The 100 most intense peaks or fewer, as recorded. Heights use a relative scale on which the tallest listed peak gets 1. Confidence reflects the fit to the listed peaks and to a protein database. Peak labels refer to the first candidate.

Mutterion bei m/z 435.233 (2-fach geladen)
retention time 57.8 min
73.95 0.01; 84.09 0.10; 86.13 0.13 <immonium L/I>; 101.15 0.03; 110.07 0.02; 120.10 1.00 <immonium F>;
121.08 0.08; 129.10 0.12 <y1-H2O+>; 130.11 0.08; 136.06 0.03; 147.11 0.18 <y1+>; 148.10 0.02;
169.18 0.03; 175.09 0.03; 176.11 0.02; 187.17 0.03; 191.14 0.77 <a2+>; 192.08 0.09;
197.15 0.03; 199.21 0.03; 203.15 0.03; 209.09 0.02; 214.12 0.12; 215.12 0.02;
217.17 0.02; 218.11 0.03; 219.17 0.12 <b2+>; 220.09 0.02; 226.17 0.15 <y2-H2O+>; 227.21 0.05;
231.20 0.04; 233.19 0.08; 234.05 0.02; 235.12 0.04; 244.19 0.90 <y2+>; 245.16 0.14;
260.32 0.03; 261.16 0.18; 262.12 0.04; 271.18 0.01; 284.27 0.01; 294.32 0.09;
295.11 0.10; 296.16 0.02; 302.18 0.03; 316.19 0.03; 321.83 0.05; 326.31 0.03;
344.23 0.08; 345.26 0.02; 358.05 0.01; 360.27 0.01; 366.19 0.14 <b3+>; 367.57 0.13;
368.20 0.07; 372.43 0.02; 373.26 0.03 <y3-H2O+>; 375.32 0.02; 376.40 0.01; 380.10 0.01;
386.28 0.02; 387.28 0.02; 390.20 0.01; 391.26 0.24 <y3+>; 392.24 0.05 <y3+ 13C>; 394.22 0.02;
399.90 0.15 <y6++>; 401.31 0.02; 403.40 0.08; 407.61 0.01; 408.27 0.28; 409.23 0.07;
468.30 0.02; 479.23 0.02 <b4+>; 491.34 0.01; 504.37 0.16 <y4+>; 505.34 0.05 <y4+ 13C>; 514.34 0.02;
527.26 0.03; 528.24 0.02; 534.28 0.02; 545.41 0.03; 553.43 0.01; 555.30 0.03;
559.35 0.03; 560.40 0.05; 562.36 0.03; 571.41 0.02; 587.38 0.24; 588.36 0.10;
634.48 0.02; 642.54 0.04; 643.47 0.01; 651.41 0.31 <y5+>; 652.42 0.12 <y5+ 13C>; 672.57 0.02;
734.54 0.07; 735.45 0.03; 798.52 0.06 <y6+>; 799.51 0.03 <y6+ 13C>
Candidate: AFM[+15.9949]LFPK [almost certain]
Modified residues: oxidation on M3; Elemental formula: C43H64N8O9S; Cleavages seen: 6 of 6; Protein: Delta-aminolevulinic acid dehydratase (PBGS, S8F7E9); Protein positions: 391-397; Precursor neutral mass: 868.451 Da; Order taken from the database: none

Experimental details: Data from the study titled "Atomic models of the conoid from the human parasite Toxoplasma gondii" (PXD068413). In terms of species, the sample is from Toxoplasma gondii. Digestion protease: trypsin. Data acquired on Orbitrap Eclipse. Expect fragment mass errors of up to 0.5 m/z.